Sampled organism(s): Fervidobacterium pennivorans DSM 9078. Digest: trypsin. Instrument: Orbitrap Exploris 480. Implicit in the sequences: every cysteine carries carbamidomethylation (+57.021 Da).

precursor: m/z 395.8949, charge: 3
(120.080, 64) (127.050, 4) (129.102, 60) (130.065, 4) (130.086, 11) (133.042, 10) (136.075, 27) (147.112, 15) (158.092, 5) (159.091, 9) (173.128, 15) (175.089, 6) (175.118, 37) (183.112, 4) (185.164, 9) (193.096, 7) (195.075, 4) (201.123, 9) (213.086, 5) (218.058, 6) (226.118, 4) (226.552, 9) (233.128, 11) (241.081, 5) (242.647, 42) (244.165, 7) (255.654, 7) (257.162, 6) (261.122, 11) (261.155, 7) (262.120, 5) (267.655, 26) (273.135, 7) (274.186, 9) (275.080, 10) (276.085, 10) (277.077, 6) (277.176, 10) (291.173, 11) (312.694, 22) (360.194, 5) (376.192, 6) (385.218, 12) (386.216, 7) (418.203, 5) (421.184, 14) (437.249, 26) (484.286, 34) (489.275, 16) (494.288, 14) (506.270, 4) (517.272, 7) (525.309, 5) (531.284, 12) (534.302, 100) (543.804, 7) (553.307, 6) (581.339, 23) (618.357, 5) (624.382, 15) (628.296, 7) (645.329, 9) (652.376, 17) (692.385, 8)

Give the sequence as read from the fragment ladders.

Precursor neutral mass is 1184.663 Da (m/z 395.8949, charge state 3+).

y ladder from the C-terminus, baseline water + proton = 19.018:
y1 175.118: +156.100 = R
y2 274.186: +99.068 = V
y3 437.249: +163.063 = Y
y4 534.302: +97.053 = P
Mass difference, last y ion to MH+: 651.37 = a stretch that the mass alone does not identify

Stepping through the b ions from the N-terminus, beginning from a proton (1.007):
b 484.286: +483.279 = a stretch that the mass alone does not identify
b 581.339: +97.053 = P
b 652.376: +71.037 = A

These singly charged ions give only part of the sequence: [483.279 Da]PAPYVR.

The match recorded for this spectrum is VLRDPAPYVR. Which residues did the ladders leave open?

VLRD accounts for the 483.279 gap (calc. 483.281).
Its calculated mass is 1184.667 Da, and the precursor gives 1184.663.

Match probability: 99%
Marked peaks:
136.075 → imm Y
158.092 → y1-NH3
175.118 → y1
185.164 → a2
213.086 → int DP
233.128 → int PY-CO
242.647 → b4^2+
257.162 → y2-NH3
261.122 → int PY
267.655 → y4^2+
274.186 → y2
291.173 → b5^2+
385.218 → int LRD
437.249 → y3
484.286 → b4
517.272 → y4-NH3
534.302 → y4
543.804 → y9^2+
581.339 → b5
624.382 → a6
652.376 → b6